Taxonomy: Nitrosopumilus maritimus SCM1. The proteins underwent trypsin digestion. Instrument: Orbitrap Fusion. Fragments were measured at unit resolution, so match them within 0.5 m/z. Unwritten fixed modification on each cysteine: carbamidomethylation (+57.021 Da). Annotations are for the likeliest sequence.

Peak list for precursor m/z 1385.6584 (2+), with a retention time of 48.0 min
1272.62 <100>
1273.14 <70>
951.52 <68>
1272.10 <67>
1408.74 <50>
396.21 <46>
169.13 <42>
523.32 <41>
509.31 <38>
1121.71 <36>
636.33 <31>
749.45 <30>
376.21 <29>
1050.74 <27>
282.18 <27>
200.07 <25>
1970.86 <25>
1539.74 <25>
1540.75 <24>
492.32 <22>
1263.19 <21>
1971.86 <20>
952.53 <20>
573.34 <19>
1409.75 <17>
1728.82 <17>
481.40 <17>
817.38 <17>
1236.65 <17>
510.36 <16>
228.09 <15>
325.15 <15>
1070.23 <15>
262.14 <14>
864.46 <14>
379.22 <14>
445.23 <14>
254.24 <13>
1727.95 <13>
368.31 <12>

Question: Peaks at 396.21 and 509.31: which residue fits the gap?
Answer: They sit 113.10 apart, and that matches leucine or isoleucine (L/I) (residue mass 113.08).

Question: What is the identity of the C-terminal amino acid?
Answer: Arginine [R].

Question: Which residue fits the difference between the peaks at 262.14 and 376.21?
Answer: That is a gap of 114.07, so it matches asparagine (N) (residue mass 114.04).

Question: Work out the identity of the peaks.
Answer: y8 (951.52); y24 2+ (1272.10); y13 (1408.74); b4 (396.21); y4 (523.32); b5 (509.31); y10 (1121.71); y5 (636.33); y6 (749.45); y3 (376.21); a2 (200.07); y19 (1970.86); y14 (1539.74); y14 M+1 (1540.75); b5-NH3 (492.32); y24-H2O 2+ (1263.19); y19 M+1 (1971.86); y8 M+1 (952.53); y13 M+1 (1409.75); a5 (481.40); y11 (1236.65); b5 M+1 (510.36); b2 (228.09); b3 (325.15); y2 (262.14); y7 (864.46); b4-NH3 (379.22); y16 (1727.95); a4 (368.31)

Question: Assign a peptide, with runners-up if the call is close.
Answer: NLPAIYQGGESTMGDDAVSDLLFNSR (confident, 99%)

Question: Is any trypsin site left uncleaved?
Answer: None were missed.